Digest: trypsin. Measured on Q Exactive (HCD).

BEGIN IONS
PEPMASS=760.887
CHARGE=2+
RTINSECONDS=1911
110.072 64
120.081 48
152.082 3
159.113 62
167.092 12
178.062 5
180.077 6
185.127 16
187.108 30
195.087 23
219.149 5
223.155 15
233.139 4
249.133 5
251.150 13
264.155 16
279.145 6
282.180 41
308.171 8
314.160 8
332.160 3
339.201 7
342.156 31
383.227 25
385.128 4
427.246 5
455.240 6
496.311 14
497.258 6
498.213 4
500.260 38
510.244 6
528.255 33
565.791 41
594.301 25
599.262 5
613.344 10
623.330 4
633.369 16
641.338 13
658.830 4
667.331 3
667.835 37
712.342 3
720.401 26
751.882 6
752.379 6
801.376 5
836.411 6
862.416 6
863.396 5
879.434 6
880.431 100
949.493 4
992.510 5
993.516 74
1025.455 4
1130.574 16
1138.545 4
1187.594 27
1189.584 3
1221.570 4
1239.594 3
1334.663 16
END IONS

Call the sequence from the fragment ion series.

Precursor neutral mass is 1519.759 Da (m/z 760.887, charge state 2+).

y ions: C-terminus first, starting mass water plus a proton (19.018):
y1 185.127: +166.109 = R(+10.01)
y2 282.180: +97.053 = P
y3 383.227: +101.047 = T
y4 496.311: +113.084 = L/I
y5 633.369: +137.058 = H
y6 720.401: +87.032 = S
y7 880.431: +160.030 = C(+57.02)
y8 993.516: +113.085 = L/I
y9 1130.574: +137.058 = H
y10 1187.594: +57.020 = G
y11 1334.663: +147.069 = F
Spacing between the final y ion and MH+: 186.10 = possibly S + V

b ions in order from the N-terminus, measured from a proton (1.007):
b2 187.108: +186.101 = possibly S + V
b(n) 528.255: +341.147 = an unresolved gap
b(n) 641.338: +113.083 = L/I
b(n) 801.376: +160.038 = C(+57.02)
b(n) 1025.455: +224.079 = possibly H + S
b(n) 1138.545: +113.090 = L/I
b(n) 1239.594: +101.049 = T
MH+ less water exceeds the last b ion by 263.16, corresponding to an unresolved gap

The steps fix [186.101]FGHLC[+57.0215]SHLTPR[+10.0083], where a mass stands for residues that they leave open. Leu and Ile weigh the same, so both are written L.

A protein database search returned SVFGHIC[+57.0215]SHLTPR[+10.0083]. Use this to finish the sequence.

186.101: SV, 186.100 by calculation
Total: 1519.759 Da calculated, 1519.759 Da from the precursor.

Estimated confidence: high, 99%
Annotation: H immonium at 110.072, F immonium at 120.081, a2 at 159.113, int(GH-28) at 167.092, y1 at 185.127, b2 at 187.108, int(GH) at 195.087, int(HI-28) at 223.155, int(HI) at 251.150, y2 at 282.180, int(GHI) at 308.171, int(FGH) at 342.156, y3 at 383.227, int(C[+57.0215]SH) at 385.128, int(FGHI) at 455.240, y4 at 496.311, y8^2 at 497.258, int(HIC[+57.0215]S) at 498.213, a5 at 500.260, b5-18 at 510.244, b5 at 528.255, y9^2 at 565.791, y10^2 at 594.301, a6 at 613.344, b6-18 at 623.330, y5 at 633.369, b6 at 641.338, y11-18^2 at 658.830, y11^2 at 667.835, y6 at 720.401, precursor-18^2 at 751.882, precursor-17^2 at 752.379, b7 at 801.376, y7-18 at 862.416, y7 at 880.431, y8 at 993.516, b9 at 1025.455, y9 at 1130.574, b10 at 1138.545, y10 at 1187.594, b11-18 at 1221.570, b11 at 1239.594, y11 at 1334.663